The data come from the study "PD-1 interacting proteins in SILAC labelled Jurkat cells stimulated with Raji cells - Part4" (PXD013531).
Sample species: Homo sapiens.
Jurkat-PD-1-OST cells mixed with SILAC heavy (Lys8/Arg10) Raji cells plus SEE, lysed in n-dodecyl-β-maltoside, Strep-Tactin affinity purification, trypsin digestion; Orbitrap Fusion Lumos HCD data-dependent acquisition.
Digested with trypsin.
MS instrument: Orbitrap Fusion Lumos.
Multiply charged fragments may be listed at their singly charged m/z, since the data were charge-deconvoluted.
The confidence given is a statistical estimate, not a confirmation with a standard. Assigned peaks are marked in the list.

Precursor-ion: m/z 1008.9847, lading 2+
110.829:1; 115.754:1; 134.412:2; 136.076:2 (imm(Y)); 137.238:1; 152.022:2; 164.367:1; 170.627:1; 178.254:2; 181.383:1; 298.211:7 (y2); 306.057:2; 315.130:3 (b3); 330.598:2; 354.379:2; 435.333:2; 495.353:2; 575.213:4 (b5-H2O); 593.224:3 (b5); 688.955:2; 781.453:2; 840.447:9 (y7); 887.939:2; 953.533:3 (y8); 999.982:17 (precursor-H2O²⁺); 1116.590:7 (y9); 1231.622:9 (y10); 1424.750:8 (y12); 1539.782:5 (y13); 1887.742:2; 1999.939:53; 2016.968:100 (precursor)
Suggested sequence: QDAYDGK[Label:13C(6)15N(2)]DYIALNEDLR[Label:13C(6)15N(4)] (0.99)
Chemical formula: C74[13C]12H131N17[15N]6O32; Theoretical neutral mass: 2015.9555 Da; Error: -0.3 ppm; Explained intensity: 67%; Bonds covered: 8 of 16; Source protein: HLA class I histocompatibility antigen, A alpha chain (HLA-A, P04439); Taxon: Homo sapiens; Precursor neutral mass: 2015.955 Da; Residues the ladder does not order: Q1-A3, G6-K7, A11-D15, L16-R17